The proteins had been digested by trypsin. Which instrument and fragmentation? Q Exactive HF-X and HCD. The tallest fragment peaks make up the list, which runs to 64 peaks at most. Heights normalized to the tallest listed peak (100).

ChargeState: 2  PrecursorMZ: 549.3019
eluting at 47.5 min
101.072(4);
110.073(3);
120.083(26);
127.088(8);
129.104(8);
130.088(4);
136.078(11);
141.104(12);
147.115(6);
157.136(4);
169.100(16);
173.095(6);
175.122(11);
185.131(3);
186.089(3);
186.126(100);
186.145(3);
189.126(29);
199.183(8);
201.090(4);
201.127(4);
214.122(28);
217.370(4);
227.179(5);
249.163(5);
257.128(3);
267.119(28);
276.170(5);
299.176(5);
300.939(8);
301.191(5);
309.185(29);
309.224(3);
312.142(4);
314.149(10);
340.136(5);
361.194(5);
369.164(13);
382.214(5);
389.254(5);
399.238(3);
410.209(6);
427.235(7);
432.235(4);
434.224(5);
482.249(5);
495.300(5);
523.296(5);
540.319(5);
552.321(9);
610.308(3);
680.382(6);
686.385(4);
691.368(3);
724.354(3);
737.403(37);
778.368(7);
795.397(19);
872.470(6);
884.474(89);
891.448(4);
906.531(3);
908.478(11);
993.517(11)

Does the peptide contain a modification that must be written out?
Negative.

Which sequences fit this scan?
NVFGQYLTR (90%)

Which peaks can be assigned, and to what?
175.122 = y1+, 276.170 = y2+, 389.254 = y3+, 552.321 = y4+, 680.382 = y5+, 737.403 = y6+, 884.474 = y7+, 214.122 = b2+, 361.194 = b3+, 434.224 = y7-NH3++, 186.126 = a2+, 186.089 = GQ internal, 101.072 = imm Q, 120.083 = imm F, 136.078 = imm Y

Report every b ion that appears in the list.
b2 and b3.

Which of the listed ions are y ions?
y1, y2, y3, y4, y5, y6 and y7.

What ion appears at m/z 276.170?
m/z 276.170 is y2+: the last 2 residues (TR), charge 1+.